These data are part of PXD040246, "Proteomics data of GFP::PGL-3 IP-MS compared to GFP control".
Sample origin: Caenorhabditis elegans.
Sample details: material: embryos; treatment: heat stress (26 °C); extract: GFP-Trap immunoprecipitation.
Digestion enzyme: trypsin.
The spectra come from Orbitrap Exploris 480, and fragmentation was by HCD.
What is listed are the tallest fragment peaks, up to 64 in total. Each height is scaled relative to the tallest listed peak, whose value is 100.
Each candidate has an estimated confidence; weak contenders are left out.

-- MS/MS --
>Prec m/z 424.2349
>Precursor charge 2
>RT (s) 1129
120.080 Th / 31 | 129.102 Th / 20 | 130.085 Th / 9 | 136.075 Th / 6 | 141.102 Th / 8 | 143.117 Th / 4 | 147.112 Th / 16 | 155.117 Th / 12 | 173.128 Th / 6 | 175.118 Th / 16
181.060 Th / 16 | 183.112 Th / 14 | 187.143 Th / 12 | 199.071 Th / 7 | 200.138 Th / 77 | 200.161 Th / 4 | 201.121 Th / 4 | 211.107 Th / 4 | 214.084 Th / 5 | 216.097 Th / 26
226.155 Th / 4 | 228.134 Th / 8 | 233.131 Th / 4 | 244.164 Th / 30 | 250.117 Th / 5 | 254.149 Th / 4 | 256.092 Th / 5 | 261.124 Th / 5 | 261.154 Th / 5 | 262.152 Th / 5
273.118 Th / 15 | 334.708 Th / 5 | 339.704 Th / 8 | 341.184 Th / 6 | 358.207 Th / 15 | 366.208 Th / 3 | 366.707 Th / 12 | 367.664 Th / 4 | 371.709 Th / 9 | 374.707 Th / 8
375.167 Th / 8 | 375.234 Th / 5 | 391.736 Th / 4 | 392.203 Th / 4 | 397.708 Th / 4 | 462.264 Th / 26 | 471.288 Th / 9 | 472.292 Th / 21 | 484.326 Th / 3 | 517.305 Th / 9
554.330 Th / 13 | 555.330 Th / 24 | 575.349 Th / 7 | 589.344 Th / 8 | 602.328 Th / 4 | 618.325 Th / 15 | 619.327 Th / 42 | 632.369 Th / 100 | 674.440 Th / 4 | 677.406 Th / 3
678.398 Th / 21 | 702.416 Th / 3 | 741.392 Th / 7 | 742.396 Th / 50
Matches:
#1 SQGLSISR (confidence 0.99)
PTMs: none; Molecular formula: C34H62N12O13; Monoisotopic mass: 846.4559 Da; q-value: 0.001; Neutral mass: 846.455 Da
Assigned peaks:
175.118: y1 +R
262.152: y2 +S
375.234: y3 +I
462.264: y4 +S
575.349: y5 +L
632.369: y6 +G
216.097: b2 +SQ
273.118: b3 +G
358.207: y3-17
371.709: y7-18^2
199.071: b2-17
256.092: b3-17